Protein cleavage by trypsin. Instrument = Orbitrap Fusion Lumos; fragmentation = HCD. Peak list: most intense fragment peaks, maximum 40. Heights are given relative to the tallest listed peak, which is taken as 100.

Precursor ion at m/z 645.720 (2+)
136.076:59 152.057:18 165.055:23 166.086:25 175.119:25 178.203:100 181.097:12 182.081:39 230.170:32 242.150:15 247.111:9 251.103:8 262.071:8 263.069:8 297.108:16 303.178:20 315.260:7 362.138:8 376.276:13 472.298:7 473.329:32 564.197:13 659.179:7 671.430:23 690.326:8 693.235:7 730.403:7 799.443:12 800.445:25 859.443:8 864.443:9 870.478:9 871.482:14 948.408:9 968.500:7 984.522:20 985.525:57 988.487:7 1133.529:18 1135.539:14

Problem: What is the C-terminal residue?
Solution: Y (tyrosine).

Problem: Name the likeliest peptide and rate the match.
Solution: VM(ox)DSDEDDADY
Confidence in the match: 99%

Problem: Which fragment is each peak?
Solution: 182.081 y1, 297.108 y2, 247.111 b2, 362.138 b3, 564.197 b5, 693.235 b6, 136.076 imm Y

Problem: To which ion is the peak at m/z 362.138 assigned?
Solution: The annotation at m/z 362.138 is b3, which stands for the first 3 residues (VMD), charge 1+.